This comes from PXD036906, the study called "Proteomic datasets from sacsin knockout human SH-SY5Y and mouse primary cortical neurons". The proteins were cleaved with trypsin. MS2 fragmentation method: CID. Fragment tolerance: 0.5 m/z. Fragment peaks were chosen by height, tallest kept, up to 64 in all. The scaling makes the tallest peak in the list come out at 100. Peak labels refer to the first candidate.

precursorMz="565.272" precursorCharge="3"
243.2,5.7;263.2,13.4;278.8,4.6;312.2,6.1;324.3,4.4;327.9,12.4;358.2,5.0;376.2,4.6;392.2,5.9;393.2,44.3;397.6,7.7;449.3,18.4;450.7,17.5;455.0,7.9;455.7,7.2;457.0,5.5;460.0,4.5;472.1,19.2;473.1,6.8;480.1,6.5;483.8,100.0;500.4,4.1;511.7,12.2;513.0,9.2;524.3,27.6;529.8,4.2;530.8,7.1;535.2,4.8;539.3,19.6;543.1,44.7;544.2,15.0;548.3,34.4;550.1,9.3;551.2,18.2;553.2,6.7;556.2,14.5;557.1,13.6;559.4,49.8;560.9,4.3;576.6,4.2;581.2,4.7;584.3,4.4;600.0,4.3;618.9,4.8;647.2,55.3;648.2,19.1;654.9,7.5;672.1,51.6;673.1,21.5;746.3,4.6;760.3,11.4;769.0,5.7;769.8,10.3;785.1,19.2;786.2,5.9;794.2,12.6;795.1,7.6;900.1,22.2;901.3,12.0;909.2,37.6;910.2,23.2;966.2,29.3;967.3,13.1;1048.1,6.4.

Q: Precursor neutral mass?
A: The calculation (m/z − 1.00728) × 3 returns 1692.794 Da.

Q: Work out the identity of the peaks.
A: y2 = 312.2, y6^2+ = 393.2, y7^2+ = 450.7, y3 = 472.1, y3 13C = 473.1, b7^2+ = 511.7, y8^2+ = 524.3, y4 = 543.1, y4 13C = 544.2, b3 = 548.3, parent-18^3+ = 559.4, b4 = 647.2, b4 13C = 648.2, y5 = 672.1, y5 13C = 673.1, b11^2+ = 760.3, y6 = 785.1, y6 13C = 786.2, b5 = 794.2, b5 13C = 795.1, y7 = 900.1, y7 13C = 901.3, b6 = 909.2, b6 13C = 910.2

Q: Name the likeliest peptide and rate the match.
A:
1) (+229.16)-ASC(+57.02)VFDIEAC(+57.02)HR (prob. 0.99)